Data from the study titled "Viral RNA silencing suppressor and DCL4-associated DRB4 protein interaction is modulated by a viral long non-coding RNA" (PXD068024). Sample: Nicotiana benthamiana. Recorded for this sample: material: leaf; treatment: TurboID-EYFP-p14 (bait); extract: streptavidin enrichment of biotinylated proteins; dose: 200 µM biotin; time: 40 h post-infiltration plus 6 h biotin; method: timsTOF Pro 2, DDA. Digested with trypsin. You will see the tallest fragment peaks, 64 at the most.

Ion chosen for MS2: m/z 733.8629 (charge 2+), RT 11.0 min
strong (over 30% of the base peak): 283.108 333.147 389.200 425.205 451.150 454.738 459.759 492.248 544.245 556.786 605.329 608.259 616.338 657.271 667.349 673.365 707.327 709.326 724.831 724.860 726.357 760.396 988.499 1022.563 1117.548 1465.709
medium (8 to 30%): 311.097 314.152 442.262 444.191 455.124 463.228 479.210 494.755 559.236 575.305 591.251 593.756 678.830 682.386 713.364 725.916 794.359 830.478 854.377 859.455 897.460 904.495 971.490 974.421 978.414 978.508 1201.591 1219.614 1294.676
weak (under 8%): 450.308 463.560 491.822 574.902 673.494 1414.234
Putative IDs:
* FTTEEVSGQNQVK, probability 0.99
PTMs: none | Molecular formula: C62H99N17O24 | Theoretical neutral mass: 1465.7049 Da | Mass error: +4.3 ppm | Matched intensity: 31% | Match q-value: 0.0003 | Stretches of unproven order: F1-T3, Q9-K13
Ion assignments: 616.34 [y5], 673.37 [y6], 760.40 [y7], 859.46 [y8], 988.50 [y9], 494.76 [y9++], 1117.55 [y10], 479.21 [b4], 608.26 [b5], 707.33 [b6], 794.36 [b7], 971.49 [y9-NH3], 1201.59 [y11-NH3], 724.86 [precursor-H2O++]